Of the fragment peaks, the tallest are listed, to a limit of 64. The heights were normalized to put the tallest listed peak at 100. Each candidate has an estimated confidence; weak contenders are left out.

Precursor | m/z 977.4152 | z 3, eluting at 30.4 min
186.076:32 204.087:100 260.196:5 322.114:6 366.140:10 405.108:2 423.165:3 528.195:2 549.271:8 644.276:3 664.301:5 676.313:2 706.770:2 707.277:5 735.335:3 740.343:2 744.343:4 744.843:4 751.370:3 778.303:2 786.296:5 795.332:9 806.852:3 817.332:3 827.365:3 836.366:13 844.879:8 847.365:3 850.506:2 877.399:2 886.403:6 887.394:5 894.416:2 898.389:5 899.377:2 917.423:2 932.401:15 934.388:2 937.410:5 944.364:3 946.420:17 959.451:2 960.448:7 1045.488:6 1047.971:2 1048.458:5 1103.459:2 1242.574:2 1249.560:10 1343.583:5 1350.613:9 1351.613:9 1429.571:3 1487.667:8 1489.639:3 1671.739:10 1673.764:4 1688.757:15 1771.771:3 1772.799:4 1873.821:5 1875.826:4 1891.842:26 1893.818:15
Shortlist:
#1 SNHTGFLHMDC[+57.0215]EIK, glycosylated (about 1241 Da of glycan, composition uncertain), strong
What each peak is:
186.076 32 HexNAc-H2O
204.087 100 HexNAc
260.196 5 y2+
322.114 6 b3-NH3+
366.140 10 HexHexNAc
405.108 2 internal DC[+57.0215]E
423.165 3 b4-NH3+
528.195 2 Hex2HexNAc
549.271 8 y4+
644.276 3 b6+
664.301 5 y5+
676.313 2 unassigned
706.770 2 b12-NH3++
707.277 5 unassigned
735.335 3 y12-H2O++
740.343 2 b7-NH3+
744.343 4 y12++
744.843 4 y12++ 13C
751.370 3 unassigned
778.303 2 y6-NH3+
786.296 5 unassigned
795.332 9 y6+
806.852 3 unassigned
817.332 3 unassigned
827.365 3 unassigned
836.366 13 unassigned
844.879 8 Y0++
847.365 3 unassigned
850.506 2 unassigned
877.399 2 b8-NH3+
886.403 6 unassigned
887.394 5 unassigned
894.416 2 b8+
898.389 5 unassigned
899.377 2 unassigned
917.423 2 unassigned
932.401 15 y7+
934.388 2 unassigned
937.410 5 unassigned
944.364 3 unassigned
946.420 17 Y1++
959.451 2 unassigned
960.448 7 unassigned
1045.488 6 y8+
1047.971 2 Y2++
1048.458 5 unassigned
1103.459 2 unassigned
1242.574 2 unassigned
1249.560 10 y10+
1343.583 5 unassigned
1350.613 9 y11+
1351.613 9 y11+ 13C
1429.571 3 b12+
1487.667 8 y12+
1489.639 3 unassigned
1671.739 10 unassigned
1673.764 4 unassigned
1688.757 15 Y0+
1771.771 3 unassigned
1772.799 4 unassigned
1873.821 5 unassigned
1875.826 4 unassigned
1891.842 26 Y1+
1893.818 15 unassigned

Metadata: The analysed material came from Homo sapiens. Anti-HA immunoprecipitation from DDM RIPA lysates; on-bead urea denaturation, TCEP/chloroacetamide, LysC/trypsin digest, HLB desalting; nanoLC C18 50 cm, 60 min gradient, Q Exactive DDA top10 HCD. Sample details: material: cells (anti-HA immunoprecipitate); genotype: HA-iRhom2 wild type; treatment: KRAS G12V expression; medium: DMEM high glucose with 10% FBS; extract: anti-HA pull-down, on-bead tryptic digest. Enzymatic digestion was performed using trypsin. Tandem mass spectra were obtained on Q Exactive by means of HCD fragmentation.